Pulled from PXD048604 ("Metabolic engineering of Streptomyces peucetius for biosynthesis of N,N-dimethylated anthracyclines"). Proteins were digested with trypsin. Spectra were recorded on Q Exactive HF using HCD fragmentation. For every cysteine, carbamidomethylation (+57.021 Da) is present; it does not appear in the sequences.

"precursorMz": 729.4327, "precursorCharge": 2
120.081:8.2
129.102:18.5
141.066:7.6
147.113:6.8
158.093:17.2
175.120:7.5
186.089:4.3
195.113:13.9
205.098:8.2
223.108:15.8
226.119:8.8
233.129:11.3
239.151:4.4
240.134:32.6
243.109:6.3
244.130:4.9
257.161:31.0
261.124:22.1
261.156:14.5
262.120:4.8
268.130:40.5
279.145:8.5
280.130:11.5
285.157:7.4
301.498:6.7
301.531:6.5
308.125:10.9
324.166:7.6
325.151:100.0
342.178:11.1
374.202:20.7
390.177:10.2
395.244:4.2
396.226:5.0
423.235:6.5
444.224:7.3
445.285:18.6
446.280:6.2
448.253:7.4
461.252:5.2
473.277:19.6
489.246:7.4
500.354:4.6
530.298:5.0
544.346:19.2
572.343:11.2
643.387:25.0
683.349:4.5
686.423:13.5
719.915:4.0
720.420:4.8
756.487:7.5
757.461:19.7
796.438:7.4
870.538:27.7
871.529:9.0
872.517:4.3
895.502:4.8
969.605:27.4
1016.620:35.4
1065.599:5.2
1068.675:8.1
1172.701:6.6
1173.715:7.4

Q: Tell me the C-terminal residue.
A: Arginine, symbol R.

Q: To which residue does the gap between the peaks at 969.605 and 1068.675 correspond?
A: Taking the difference yields 99.070, in agreement with valine (V), residue mass 99.068.

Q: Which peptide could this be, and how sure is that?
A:
  FGGQVVLAGEILVR (almost certain)

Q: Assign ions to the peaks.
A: 257.161 -> y2-NH3 | 870.538 -> y8 | 969.605 -> y9 | 757.461 -> y7 | 158.093 -> y1-NH3 | 686.423 -> y6 | 342.178 -> internal GGQV | 390.177 -> b4 | 120.081 -> immonium F | 205.098 -> b2 | 1068.675 -> y10 | 175.120 -> y1 | 285.157 -> internal GQV | 489.246 -> b5 | 243.109 -> internal GGQ | 461.252 -> a5 | 262.120 -> b3 | 720.420 -> precursor-H2O^2 | 500.354 -> y4